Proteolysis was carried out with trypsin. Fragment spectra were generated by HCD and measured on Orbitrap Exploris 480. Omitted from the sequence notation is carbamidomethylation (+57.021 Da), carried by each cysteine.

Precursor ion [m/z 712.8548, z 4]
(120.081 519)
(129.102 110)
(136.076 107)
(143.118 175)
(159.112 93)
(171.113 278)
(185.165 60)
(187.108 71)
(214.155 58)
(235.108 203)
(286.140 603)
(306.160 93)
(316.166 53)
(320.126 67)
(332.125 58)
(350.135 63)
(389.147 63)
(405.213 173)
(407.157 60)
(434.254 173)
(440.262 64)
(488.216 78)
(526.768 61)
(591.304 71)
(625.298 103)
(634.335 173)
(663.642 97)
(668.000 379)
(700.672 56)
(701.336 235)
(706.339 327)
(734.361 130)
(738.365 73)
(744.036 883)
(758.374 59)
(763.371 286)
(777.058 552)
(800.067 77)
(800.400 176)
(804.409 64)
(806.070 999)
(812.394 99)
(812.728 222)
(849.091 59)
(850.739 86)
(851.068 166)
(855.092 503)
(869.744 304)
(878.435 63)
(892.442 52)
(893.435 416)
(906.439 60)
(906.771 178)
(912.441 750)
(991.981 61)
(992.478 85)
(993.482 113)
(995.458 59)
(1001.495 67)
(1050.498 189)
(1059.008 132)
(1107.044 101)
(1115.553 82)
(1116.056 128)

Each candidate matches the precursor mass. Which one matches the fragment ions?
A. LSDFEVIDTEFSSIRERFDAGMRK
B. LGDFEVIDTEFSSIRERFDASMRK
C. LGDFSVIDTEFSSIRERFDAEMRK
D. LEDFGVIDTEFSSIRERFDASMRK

LGDFSVIDTEFSSIRERFDAEMRK, candidate C. In terms of matched b and y ions, the counts are 3 for A, 7 for B, 17 for C and 2 for D.

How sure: secure
Identified fragments:
m/z 434.254: y3+
m/z 634.335: y5+
m/z 526.768: y8++
m/z 591.304: y14+++
m/z 1001.495: y16++
m/z 668.000: y16+++
m/z 1059.008: y17++
m/z 706.339: y17+++
m/z 1115.553: y18++
m/z 744.036: y18+++
m/z 777.058: y19+++
m/z 806.070: y20+++
m/z 855.092: y21+++
m/z 893.435: y22+++
m/z 912.441: y23+++
m/z 171.113: b2+
m/z 286.140: b3+
m/z 129.102: y1-H2O+
m/z 804.409: y13-NH3++
m/z 1050.498: y17-NH3++
m/z 1107.044: y18-NH3++
m/z 143.118: a2+
m/z 159.112: SV-CO internal
m/z 187.108: SV internal
m/z 235.108: FS internal
m/z 320.126: GDF internal
m/z 332.125: AEM internal
m/z 350.135: DFS internal
m/z 407.157: GDFS internal
m/z 120.081: immonium F
m/z 1116.056: y18++ iso1